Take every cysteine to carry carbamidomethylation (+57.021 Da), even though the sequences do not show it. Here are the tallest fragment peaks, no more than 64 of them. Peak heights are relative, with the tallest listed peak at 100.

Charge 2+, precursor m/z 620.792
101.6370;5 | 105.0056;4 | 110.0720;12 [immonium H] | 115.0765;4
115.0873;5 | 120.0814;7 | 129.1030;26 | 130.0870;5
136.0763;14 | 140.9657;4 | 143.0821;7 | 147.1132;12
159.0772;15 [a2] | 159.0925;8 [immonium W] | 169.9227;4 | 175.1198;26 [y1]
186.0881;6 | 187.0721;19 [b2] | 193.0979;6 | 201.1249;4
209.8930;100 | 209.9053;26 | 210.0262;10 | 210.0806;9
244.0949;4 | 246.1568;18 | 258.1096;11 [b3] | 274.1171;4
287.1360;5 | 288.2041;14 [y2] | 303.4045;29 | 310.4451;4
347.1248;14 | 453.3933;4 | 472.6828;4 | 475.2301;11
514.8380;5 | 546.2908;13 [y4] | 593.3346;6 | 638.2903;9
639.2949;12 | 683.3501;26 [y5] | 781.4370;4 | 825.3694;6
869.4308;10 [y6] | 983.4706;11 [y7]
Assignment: DAANWHEEIR [secure]
Modifications: none
Theoretical neutral mass: 1239.5632 Da
Bond coverage: 7 of 9
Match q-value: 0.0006
Protein match: GH05406p (mRpS30, Q9VXP3)
Protein's organism: Drosophila melanogaster

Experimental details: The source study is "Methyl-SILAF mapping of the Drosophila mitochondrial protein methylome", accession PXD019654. The sample comes from Drosophila melanogaster. The proteins were cleaved with trypsin. Spectra were acquired by HCD fragmentation.